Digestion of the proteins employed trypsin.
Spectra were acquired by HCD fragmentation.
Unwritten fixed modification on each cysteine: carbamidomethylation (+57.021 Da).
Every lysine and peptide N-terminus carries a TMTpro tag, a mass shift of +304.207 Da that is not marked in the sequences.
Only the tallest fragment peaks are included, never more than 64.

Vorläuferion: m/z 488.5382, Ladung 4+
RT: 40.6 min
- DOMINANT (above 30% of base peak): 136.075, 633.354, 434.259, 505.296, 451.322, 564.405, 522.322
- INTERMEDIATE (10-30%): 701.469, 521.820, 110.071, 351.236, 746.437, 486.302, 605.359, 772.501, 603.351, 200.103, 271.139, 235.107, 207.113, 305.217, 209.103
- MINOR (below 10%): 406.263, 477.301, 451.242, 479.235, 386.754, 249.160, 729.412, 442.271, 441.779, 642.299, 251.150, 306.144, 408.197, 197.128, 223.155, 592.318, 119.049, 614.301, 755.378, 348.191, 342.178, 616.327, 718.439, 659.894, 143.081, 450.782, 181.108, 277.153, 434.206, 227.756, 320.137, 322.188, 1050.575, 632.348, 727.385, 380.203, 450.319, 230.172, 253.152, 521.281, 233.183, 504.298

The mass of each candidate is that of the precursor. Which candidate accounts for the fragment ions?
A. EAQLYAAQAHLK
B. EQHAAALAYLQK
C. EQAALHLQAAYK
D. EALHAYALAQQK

Candidate A. Matched b and y ions per candidate: 15 for A, 2 for B, 4 for C and 3 for D.

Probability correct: 99%
What each peak is: 110.071 = immonium H, 136.075 = immonium Y, 143.081 = int AA, 181.108 = int AH-CO, 200.103 = int AQ, 207.113 = int YA-CO, 209.103 = int AH, 223.155 = int HL-CO, 235.107 = int YA, 249.160 = int LY-CO, 251.150 = int HL, 271.139 = int AAQ, 277.153 = int LY, 305.217 = cleaved tag, 306.144 = int YAA, 322.188 = int AHL, 342.178 = int AAQA, 348.191 = int LYA, 351.236 = y3++, 386.754 = y4++, 406.263 = a1, 408.197 = int AQAH, 434.206 = int YAAQ, 434.259 = b1, 442.271 = y5-NH3++, 450.782 = y5++, 451.322 = y1, 477.301 = a2, 486.302 = y6++, 505.296 = b2, 521.820 = y7++, 564.405 = y2, 603.351 = y8++, 605.359 = a3, 616.327 = b3-NH3, 633.354 = b3, 659.894 = y9++, 701.469 = y3, 718.439 = a4, 729.412 = b4-NH3, 746.437 = b4, 772.501 = y4